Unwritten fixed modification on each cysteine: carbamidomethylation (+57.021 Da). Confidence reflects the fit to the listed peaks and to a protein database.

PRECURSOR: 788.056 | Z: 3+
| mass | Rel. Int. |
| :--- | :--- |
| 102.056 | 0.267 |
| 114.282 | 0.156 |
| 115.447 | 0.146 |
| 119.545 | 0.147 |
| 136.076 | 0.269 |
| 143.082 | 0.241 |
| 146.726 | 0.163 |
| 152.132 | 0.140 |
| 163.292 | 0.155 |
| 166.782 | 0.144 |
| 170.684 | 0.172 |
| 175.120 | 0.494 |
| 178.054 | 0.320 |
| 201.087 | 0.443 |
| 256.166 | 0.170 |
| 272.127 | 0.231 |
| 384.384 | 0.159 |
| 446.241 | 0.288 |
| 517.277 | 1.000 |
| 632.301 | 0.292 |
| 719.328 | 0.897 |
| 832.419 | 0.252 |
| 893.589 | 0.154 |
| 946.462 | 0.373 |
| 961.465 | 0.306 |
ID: M(+15.99)NKGELVSAIAAEAELSN(+0.98)AAAER
Certainty: very likely, 90%
PTMs: oxidation on M1 and deamidation on N18
Backbone bonds with an ion: 8 of 22
Protein's organism: Cupriavidus necator
Observed mass: 2361.146 Da
Stretches of unproven order: M1-A9, I10-A14, A20-E22
Fragment matches:
| m/z | ion |
|---|---|
| 517.277 | y5 |
| 719.328 | y7 |
| 175.120 | y1 |
| 201.087 | internal AE |
| 946.462 | b9 |
| 961.465 | y9 |
| 632.301 | y6 |
| 446.241 | y4 |
| 102.056 | imm E |
| 832.419 | y8 |
| 143.082 | internal AA |
| 272.127 | internal AAE |
| 256.166 | internal AIA |

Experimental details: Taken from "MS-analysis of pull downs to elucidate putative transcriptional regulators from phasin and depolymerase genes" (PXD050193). The sample was taken from Cupriavidus necator H16. Sample conditions: strain: Re2058/pCB113 (derived from H16); material: promoter pull-down eluate from crude protein extract; medium: mineral salts medium with canola oil and urea; treatment: promoter DNA pull-down. Protein digestion was performed with trypsin. Run on Q Exactive HF. Fragment m/z values are singly charged equivalents where a charge could be assigned, and as recorded otherwise.